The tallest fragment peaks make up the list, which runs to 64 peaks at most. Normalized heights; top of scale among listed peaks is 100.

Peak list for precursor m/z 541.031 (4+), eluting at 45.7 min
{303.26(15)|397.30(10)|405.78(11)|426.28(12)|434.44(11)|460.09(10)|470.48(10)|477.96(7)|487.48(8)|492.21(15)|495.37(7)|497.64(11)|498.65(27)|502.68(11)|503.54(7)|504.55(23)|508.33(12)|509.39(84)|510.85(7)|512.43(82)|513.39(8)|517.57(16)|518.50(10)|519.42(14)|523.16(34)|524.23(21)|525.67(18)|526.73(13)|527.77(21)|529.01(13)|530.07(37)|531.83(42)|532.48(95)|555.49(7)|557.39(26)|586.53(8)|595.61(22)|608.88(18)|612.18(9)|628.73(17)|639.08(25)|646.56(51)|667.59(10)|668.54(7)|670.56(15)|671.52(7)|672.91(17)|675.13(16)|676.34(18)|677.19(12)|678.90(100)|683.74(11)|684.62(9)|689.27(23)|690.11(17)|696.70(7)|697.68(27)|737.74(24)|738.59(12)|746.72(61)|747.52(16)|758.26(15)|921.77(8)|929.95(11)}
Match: ERGITINTSHIEYQTDKR
Probability correct: 0.99
Runners-up: none in contention
Modifications: none | Formula: C91H149N29O32 | Bond coverage: 10 of 17 | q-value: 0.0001 | From protein: Elongation factor Tu (tuf, A6QEK0) | Position in protein: 58-75 | Residues whose order the peaks leave open: E1-T5, Y13-Q14, T15-D16, K17-R18
Ions assigned:
{303.26(15) = y2|397.30(10) = ?|405.78(11) = ?|426.28(12) = ?|434.44(11) = ?|460.09(10) = ?|470.48(10) = y7++|477.96(7) = b9-H2O++|487.48(8) = ?|492.21(15) = ?|495.37(7) = ?|497.64(11) = ?|498.65(27) = ?|502.68(11) = ?|503.54(7) = ?|504.55(23) = ?|508.33(12) = ?|509.39(84) = ?|510.85(7) = ?|512.43(82) = ?|513.39(8) = ?|517.57(16) = ?|518.50(10) = ?|519.42(14) = y4|523.16(34) = ?|524.23(21) = ?|525.67(18) = ?|526.73(13) = ?|527.77(21) = ?|529.01(13) = ?|530.07(37) = ?|531.83(42) = ?|532.48(95) = ?|555.49(7) = b10++|557.39(26) = b5|586.53(8) = ?|595.61(22) = y9++|608.88(18) = ?|612.18(9) = ?|628.73(17) = ?|639.08(25) = y10++|646.56(51) = ?|667.59(10) = ?|668.54(7) = ?|670.56(15) = b6|671.52(7) = b6 M+1|672.91(17) = ?|675.13(16) = ?|676.34(18) = b12++|677.19(12) = ?|678.90(100) = ?|683.74(11) = ?|684.62(9) = ?|689.27(23) = y11++|690.11(17) = ?|696.70(7) = ?|697.68(27) = ?|737.74(24) = ?|738.59(12) = ?|746.72(61) = y12++|747.52(16) = ?|758.26(15) = ?|921.77(8) = ?|929.95(11) = ?}

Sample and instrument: Organism(s): Staphylococcus aureus subsp. aureus str. Newman. Proteins were digested with trypsin. For these spectra the fragmentation method was CID. The fragment scans are low resolution (about ±0.5 m/z).